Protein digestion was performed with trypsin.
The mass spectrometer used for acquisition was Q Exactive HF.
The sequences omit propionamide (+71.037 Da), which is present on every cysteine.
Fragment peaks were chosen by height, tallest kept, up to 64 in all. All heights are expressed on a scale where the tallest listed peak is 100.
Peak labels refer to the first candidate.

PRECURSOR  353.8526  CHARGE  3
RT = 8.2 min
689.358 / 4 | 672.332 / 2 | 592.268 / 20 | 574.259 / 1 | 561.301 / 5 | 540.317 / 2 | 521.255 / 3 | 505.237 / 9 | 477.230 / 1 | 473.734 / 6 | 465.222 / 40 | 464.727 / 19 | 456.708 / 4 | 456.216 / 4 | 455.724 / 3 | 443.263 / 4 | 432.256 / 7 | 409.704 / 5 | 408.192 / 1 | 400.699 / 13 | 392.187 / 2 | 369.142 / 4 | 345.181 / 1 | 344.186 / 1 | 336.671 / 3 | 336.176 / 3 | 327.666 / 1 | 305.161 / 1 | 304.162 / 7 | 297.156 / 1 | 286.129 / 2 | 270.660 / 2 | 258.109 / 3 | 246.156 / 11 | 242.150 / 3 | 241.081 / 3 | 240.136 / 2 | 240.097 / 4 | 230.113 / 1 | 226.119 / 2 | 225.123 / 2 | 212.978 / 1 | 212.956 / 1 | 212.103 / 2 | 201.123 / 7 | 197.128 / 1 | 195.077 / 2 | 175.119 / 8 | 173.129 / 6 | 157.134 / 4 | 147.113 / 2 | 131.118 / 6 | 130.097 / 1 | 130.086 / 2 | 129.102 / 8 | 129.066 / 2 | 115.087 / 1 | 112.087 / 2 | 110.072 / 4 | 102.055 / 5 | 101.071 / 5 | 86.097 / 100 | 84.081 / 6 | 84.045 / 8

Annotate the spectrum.
175.119 is y1 | 304.162 is y2 | 432.256 is y3 | 561.301 is y4 | 689.358 is y5 | 345.181 is y5^2 | 409.704 is y6^2 | 473.734 is y7^2 | 242.150 is b2 | 672.332 is y5-NH3 | 336.176 is y5-H2O^2 | 336.671 is y5-NH3^2 | 400.699 is y6-H2O^2 | 464.727 is y7-H2O^2 | 465.222 is y7-NH3^2 | 225.123 is b2-NH3 | 230.113 is internal QE-CO | 240.097 is internal QE-H2O | 258.109 is internal QE | 84.045 is immonium E-H2O | 84.081 is immonium K-NH3 | 86.097 is immonium L/I | 101.071 is immonium Q | 102.055 is immonium E | 112.087 is immonium R-NH3

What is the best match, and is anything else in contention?
LQEQEKER [very high]

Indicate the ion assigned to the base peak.
m/z 86.097 = immonium L/I; the immonium ion of leucine or isoleucine.